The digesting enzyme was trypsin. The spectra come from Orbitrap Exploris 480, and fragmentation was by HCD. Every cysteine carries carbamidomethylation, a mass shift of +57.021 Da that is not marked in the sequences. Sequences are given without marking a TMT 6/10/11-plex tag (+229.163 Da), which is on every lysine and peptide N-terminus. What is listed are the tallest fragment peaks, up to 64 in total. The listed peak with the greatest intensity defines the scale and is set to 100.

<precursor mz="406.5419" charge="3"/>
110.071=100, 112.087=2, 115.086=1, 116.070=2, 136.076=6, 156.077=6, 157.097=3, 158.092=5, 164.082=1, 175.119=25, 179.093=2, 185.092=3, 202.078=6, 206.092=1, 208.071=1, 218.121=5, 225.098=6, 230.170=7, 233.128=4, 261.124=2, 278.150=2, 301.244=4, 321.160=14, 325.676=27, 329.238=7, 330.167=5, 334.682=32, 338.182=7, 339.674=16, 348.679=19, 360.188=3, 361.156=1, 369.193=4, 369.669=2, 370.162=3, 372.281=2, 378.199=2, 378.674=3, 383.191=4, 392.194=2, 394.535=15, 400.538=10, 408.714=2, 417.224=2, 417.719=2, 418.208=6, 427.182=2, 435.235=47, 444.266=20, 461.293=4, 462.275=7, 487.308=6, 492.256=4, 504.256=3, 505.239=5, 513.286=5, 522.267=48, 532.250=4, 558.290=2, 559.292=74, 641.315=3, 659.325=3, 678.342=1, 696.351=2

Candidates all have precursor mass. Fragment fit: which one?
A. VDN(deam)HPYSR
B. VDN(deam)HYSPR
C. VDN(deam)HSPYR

The peptide is VDN(deam)HSPYR (C). Matching b and y ions: 9 for A, 9 for B and 13 for C.

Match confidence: 0.99
Peak identities: 110.071 [immonium H]; 112.087 [immonium R-NH3]; 136.076 [immonium Y]; 157.097 [int SP-CO]; 158.092 [y1-NH3]; 175.119 [y1]; 185.092 [int SP]; 218.121 [y3++]; 225.098 [int HS]; 230.170 [whole tag]; 233.128 [int PY-CO]; 261.124 [int PY]; 301.244 [a1]; 329.238 [b1]; 330.167 [y5++]; 338.182 [y2]; 339.674 [b4-H2O++]; 348.679 [b4++]; 378.674 [y6-H2O++]; 383.191 [b5-H2O++]; 392.194 [b5++]; 400.538 [precursor-H2O+++]; 417.224 [y3-H2O]; 418.208 [y3-NH3]; 435.235 [y3]; 444.266 [b2]; 504.256 [y4-H2O]; 505.239 [y4-NH3]; 522.267 [y4]; 559.292 [b3]; 641.315 [y5-H2O]; 659.325 [y5]; 678.342 [b4-H2O]; 696.351 [b4]